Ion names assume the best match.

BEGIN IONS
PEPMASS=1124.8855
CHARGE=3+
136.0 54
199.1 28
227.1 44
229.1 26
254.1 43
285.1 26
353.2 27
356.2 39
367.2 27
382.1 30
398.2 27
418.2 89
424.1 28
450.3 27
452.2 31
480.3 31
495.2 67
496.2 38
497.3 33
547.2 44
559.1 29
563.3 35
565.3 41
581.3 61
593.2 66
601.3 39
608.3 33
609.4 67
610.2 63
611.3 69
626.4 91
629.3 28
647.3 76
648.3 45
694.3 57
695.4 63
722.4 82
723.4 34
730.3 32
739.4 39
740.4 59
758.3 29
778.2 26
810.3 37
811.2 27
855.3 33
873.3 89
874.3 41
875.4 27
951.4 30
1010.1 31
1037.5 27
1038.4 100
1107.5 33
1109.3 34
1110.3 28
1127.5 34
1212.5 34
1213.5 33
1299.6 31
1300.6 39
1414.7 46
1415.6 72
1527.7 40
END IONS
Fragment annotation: 136.0 Imm-Y, 229.1 b2, 382.1 b4-H2O, 418.2 y4, 495.2 b5-H2O, 547.2 y5, 563.3 y10(2+), 608.3 b6-H2O, 626.4 b6, 694.3 y6, 722.4 b7-NH3, 723.4 b7-NH3 13C, 739.4 b7, 951.4 y8, 1037.5 b19(2+), 1038.4 y9, 1212.5 y11, 1213.5 y11 13C, 1299.6 y12, 1414.7 y13, 1527.7 y14
Sequence: EVGNLLIPEPSSIFDYALDSSSSQEFESLAK
Chance of being right: 90%
PTMs: none; Chemical formula: C150H230N34O54; Calculated mass: 3371.6297 Da; Precursor mass error: +1.5 ppm; Matched intensity: 37%; Bond coverage: 13 of 30; From protein: Cobyrinic acid a,c-diamide synthase (Tery_0143, Q11A36); Protein's organism: Trichodesmium erythraeum; Neutral mass: 3371.635 Da

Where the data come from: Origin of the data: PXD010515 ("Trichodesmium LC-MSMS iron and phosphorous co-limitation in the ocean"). The sample material stems from Trichodesmium erythraeum IMS101. Conditions of this sample: strain: IMS101. Proteins were digested with trypsin. Instrument of acquisition: Orbitrap Fusion. Expect fragment mass errors of up to 0.5 m/z.